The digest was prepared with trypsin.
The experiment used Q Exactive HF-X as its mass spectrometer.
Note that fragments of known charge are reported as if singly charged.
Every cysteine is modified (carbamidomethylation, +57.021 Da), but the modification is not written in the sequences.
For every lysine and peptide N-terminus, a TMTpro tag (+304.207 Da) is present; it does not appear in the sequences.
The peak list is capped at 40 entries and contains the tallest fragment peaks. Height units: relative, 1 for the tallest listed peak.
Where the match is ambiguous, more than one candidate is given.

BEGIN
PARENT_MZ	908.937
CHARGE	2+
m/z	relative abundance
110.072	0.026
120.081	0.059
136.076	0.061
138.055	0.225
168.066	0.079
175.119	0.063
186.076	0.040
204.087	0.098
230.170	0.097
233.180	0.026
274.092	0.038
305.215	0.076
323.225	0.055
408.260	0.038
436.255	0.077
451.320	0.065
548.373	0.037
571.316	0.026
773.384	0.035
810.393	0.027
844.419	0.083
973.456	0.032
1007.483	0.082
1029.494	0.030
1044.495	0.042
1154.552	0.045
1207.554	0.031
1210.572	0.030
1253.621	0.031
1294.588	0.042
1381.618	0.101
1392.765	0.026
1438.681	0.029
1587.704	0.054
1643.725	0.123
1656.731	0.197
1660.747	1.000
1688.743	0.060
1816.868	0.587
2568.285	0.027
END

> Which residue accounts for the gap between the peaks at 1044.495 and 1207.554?
The gap amounts to 163.059; the matching residue is tyrosine (Y) at residue mass 163.063.

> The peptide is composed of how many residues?
Peptide length = 12 residues.

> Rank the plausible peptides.
- MSSYAYFVQTCR	firm

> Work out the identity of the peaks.
| m/z | ion |
|---|---|
| 175.119 | y1+ |
| 810.393 | y6+ |
| 973.456 | y7+ |
| 1044.495 | y8+ |
| 1207.554 | y9+ |
| 1294.588 | y10+ |
| 1381.618 | y11+ |
| 436.255 | b1+ |
| 773.384 | b4+ |
| 844.419 | b5+ |
| 1007.483 | b6+ |
| 1154.552 | b7+ |
| 1253.621 | b8+ |
| 408.260 | a1+ |
| 1816.868 | precursor+ |
| 120.081 | imm F |
| 136.076 | imm Y |
| 305.215 | tag ion |

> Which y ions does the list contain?
y1, y6, y7, y8, y9, y10 and y11.

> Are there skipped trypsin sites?
No.

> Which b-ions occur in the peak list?
b1, b4, b5, b6, b7 and b8.

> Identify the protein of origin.
High mobility group protein B1 (HMGB1, A0A9F2N3T8), residues 13 to 24 (not unique: other genes encoding it, 1).